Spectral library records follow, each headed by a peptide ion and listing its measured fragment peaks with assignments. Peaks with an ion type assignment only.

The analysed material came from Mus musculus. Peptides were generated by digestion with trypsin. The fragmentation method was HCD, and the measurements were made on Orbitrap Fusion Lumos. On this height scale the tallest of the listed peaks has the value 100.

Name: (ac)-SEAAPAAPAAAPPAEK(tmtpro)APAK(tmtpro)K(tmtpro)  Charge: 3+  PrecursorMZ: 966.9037
1130.203 : 6 (y14++) / 1122.743 : 10 (y5) / 1051.714 : 21 (y4)
1010.645 : 5 (y11++) / 975.623 : 77 (y10++ isotope) / 975.120 : 34 (y10++)
927.101 : 14 (y9++ isotope) / 926.593 : 8 (y9++) / 898.532 : 11 (PPAEK(tmtpro)A internal)
883.628 : 5 (y2) / 878.070 : 4 (y8++) / 842.547 : 3 (y7++)
827.491 : 6 (PPAEK(tmtpro) internal) / 569.257 : 4 (b6) / 551.249 : 4 (b6-H2O)
526.360 : 5 (y4++) / 498.220 : 6 (b5) / 479.262 : 7 (PAAPAA internal)
451.320 : 9 (y1) / 408.224 : 12 (PAAPA internal) / 401.167 : 37 (b4)
383.157 : 5 (b4-H2O) / 337.187 : 10 (PAAP internal) / 330.130 : 100 (b3)
312.118 : 5 (b3-H2O) / 311.172 : 23 (AAPA internal) / 305.215 : 9 (cleaved tag)
302.136 : 4 (a3) / 266.150 : 4 (APP internal) / 259.093 : 31 (b2)
241.082 : 59 (b2-H2O) / 240.134 : 62 (AAP internal) / 169.097 : 42 (AP internal)
141.102 : 12 (AP-CO internal) / 102.055 : 4 (a1)
Conf.: 0.99